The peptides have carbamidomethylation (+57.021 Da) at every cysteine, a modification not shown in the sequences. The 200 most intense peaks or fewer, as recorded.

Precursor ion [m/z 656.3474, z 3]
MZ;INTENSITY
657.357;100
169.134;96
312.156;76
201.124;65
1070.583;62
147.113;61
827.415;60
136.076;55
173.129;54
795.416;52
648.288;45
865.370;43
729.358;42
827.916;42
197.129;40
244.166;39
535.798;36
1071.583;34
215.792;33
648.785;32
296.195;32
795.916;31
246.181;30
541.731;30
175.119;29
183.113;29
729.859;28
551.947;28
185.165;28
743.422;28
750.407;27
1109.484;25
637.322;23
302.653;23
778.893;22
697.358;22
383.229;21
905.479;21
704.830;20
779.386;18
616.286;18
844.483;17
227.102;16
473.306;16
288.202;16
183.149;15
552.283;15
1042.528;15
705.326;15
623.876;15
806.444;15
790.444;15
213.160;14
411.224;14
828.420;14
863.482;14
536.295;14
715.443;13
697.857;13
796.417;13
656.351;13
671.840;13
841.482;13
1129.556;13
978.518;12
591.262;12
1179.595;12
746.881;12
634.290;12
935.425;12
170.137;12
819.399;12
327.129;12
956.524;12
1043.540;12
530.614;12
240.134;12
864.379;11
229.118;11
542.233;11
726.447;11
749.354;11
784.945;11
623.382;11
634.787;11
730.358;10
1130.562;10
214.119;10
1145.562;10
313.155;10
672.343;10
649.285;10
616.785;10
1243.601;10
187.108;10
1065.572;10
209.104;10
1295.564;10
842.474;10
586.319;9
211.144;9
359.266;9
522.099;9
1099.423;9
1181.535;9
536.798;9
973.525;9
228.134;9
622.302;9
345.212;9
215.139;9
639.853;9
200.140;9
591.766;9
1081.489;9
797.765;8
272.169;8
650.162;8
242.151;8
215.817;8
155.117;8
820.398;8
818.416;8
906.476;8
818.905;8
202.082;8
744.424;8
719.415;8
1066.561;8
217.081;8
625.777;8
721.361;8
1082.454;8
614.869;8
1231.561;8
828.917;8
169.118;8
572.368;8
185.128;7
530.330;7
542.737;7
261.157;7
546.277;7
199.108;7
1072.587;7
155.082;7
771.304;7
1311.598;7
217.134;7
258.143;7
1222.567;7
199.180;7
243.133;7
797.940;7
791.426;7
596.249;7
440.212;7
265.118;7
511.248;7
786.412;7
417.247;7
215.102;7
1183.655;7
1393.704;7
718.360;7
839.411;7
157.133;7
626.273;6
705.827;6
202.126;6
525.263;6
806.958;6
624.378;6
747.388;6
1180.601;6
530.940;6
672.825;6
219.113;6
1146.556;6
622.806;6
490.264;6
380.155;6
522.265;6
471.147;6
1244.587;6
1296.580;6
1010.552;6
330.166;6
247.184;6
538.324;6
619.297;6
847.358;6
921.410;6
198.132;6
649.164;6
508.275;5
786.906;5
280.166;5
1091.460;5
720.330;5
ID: LSIPVDVNSHDAM(ox)VNLVK (firm, 99%)
Modifications: oxidation on M13
Calculated monoisotopic mass: 1966.0194 Da
Intensity explained: 34%
Backbone bonds with an ion: 16 of 17
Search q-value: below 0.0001
Protein match: T-complex protein 1 subunit gamma (EmuJ_000872100, A0A068YCU0)
Residues: 140-157
Species: Echinococcus multilocularis
Residues whose order the peaks leave open: L1-S2
Fragment assignments: y1 (147.113), a2 (173.129), b2-18 (183.113), b2 (201.124), b2 isotope (202.126), y2 (246.181), y2 isotope (247.184), b3-18 (296.195), int. PVD (312.156), y3 (359.266), int. PVDV (411.224), y4 (473.306), int. PVDVN (525.263), y15^3+ (551.947), y15^3+ isotope (552.283), y5 (572.368), y11^2+ (622.302), y11^2+ isotope (622.806), precursor^3+ (656.351), y12^2+ (671.840), y12^2+ isotope (672.343), y13-64^2+ (697.358), y13-64^2+ isotope (697.857), y6 (719.415), y7-64 (726.447), y13^2+ (729.358), y13^2+ isotope (729.859), y13^2+ 2nd isotope (730.358), y14^2+ (778.893), y7 (790.444), y15-64^2+ (795.416), y15-64^2+ isotope (795.916), y15-64^2+ 2nd isotope (796.417), y15-18^2+ (818.416), y15-17^2+ (818.905), y15^2+ (827.415), y15^2+ isotope (827.916), y15^2+ 2nd isotope (828.420), y15^2+ 3rd isotope (828.917), y8-64 (841.482), y8 (905.479), y8 isotope (906.476), y9 (1042.528), y9 isotope (1043.540), y10-64 (1065.572), y10 (1129.556), y10 isotope (1130.562), y11 (1243.601), y13-64 (1393.704)

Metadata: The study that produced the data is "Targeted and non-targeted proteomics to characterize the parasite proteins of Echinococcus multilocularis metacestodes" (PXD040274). The sample originates from Echinococcus multilocularis. Recorded for this sample: material: metacestode vesicle tissue; method: nanoLC C18, Q Exactive, data-dependent label-free. Digestion enzyme: trypsin. Fragmented using HCD.